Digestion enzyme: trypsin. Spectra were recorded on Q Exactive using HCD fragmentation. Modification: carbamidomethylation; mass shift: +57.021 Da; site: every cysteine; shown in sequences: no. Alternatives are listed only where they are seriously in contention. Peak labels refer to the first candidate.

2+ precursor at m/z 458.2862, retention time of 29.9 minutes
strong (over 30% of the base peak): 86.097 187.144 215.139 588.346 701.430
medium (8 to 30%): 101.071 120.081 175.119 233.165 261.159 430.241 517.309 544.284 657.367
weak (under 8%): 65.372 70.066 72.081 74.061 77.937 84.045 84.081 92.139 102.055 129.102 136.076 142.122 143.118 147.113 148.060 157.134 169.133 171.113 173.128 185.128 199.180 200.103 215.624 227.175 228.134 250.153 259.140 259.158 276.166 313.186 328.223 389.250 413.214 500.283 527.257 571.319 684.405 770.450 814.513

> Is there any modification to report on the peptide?
Negative.

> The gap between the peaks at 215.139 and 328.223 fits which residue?
Gap of 113.084 observed, consistent with residue mass 113.084 for leucine or isoleucine (L/I).

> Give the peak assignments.
| m/z | ion |
|---|---|
| 175.12 | y1 +R |
| 276.17 | y2 +T |
| 389.25 | y3 +I |
| 517.31 | y4 +Q |
| 259.16 | y4++ |
| 588.35 | y5 +A |
| 701.43 | y6 +L |
| 814.51 | y7 +L |
| 215.14 | b2 +TL |
| 328.22 | b3 +L |
| 259.14 | y2-NH3 |
| 500.28 | y4-NH3 |
| 250.15 | y4-H2O++ |
| 571.32 | y5-NH3 |
| 684.41 | y6-NH3 |
| 74.06 | a1 |
| 187.14 | a2 |
| 157.13 | internal LA-CO |
| 185.13 | internal LA |
| 199.18 | internal LL-CO |
| 200.10 | internal AQ |
| 227.18 | internal LL |
| 313.19 | internal LAQ |
| 84.05 | immonium Q-NH3 |
| 86.10 | immonium L/I |
| 101.07 | immonium Q |

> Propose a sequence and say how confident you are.
TLLAQITR (prob. 99%)

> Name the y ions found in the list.
y1, y2, y3, y4, y5, y6 and y7.

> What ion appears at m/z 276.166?
Peak m/z 276.166 -> y2: the last 2 residues (TR), charge 1+.

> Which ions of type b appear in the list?
b2 and b3.

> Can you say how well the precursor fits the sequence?
We calculate m/z 458.2847, so the error is +3.2 ppm.